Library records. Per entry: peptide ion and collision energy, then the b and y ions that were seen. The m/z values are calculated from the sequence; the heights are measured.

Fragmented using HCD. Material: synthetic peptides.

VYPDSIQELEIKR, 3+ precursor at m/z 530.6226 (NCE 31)
175.119 : 4 (y1)
263.139 : 9 (b2)
303.214 : 2 (y2)
329.716 : 2 (y5^2)
416.298 : 4 (y3)
458.267 : 2 (y7^2)
514.809 : 2 (y8^2)
545.341 : 7 (y4)
558.325 : 13 (y9^2)
615.838 : 14 (y10^2)
658.425 : 7 (y5)
664.364 : 100 (y11^2)
745.896 : 5 (y12^2)
787.467 : 9 (y6)
915.526 : 14 (y7)
1028.610 : 2 (y8)
1115.642 : 5 (y9)
1230.669 : 3 (y10)

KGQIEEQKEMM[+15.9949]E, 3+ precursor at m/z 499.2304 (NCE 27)
148.060 : 100 (y1)
295.096 : 20 (y2)
314.182 : 10 (b3)
427.266 : 51 (b4)
535.777 : 63 (b9^2)
556.309 : 31 (b5)
601.298 : 100 (b10^2)
674.815 : 29 (b11^2)
683.274 : 22 (y5)
685.352 : 27 (b6)
811.332 : 12 (y6)
813.410 : 20 (b7)
940.375 : 13 (y7)

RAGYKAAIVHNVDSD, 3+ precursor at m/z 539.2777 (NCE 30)
134.045 : 44 (y1)
221.077 : 60 (y2)
288.666 : 10 (b5^2)
324.185 : 34 (b6^2)
336.104 : 10 (y3)
359.703 : 25 (b7^2)
416.245 : 10 (b8^2)
448.230 : 30 (b4)
465.780 : 7 (b9^2)
534.309 : 51 (b10^2)
576.325 : 36 (b5)
591.331 : 66 (b11^2)
640.865 : 44 (b12^2)
686.274 : 12 (y6)
698.378 : 100 (b13^2)
718.399 : 8 (b7)
741.894 : 30 (b14^2)
785.342 : 7 (y7)
898.427 : 8 (y8)
930.552 : 12 (b9)
969.464 : 8 (y9)
1040.501 : 8 (y10)

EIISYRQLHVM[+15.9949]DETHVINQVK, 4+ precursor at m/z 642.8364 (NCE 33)
147.113 : 45 (y1)
243.134 : 56 (b2)
246.181 : 22 (y2)
301.187 : 2 (y5^2)
374.240 : 9 (y3)
419.251 : 27 (y7^2)
469.775 : 23 (y8^2)
488.283 : 41 (y4)
534.296 : 5 (y9^2)
570.812 : 17 (b9^2)
591.809 : 3 (y10^2)
601.367 : 100 (y5)
602.977 : 3 (y15^3)
620.346 : 13 (b10^2)
623.637 : 19 (b15^3)
656.660 : 14 (b16^3)
665.327 : 15 (y11^2)
694.354 : 26 (b17^3)
700.435 : 76 (y6)
709.365 : 12 (y17^3)
714.861 : 16 (y12^2)
732.369 : 33 (b18^3)
738.376 : 58 (y18^3)
751.377 : 17 (b12^2)
762.414 : 5 (b6)
775.055 : 8 (b19^3)
776.071 : 80 (y19^3)
783.391 : 10 (y13^2)
815.898 : 17 (b13^2)
837.494 : 15 (y7)
866.422 : 28 (b14^2)
890.473 : 9 (b7)
934.952 : 19 (b15^2)
938.542 : 5 (y8)
984.486 : 8 (b16^2)
1003.557 : 19 (b8)
1140.616 : 5 (b9)
1182.611 : 3 (y10)
1239.684 : 3 (b10)

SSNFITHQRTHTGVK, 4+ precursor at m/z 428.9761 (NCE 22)
147.113 : 4 (y1)
175.071 : 23 (b2)
289.114 : 2 (b3)
355.197 : 2 (y9^3)
388.879 : 5 (y10^3)
404.250 : 1 (y4)
426.574 : 15 (y11^3)
436.183 : 2 (b4)
463.762 : 7 (y8^2)
475.597 : 38 (y12^3)
489.908 : 1 (b13^3)
513.611 : 100 (y13^3)
532.291 : 10 (y9^2)
536.270 : 1 (b9^2)
542.622 : 66 (y14^3)
549.267 : 2 (b5)
582.815 : 31 (y10^2)
586.794 : 2 (b10^2)
639.357 : 41 (y11^2)
712.891 : 14 (y12^2)
734.358 : 2 (b13^2)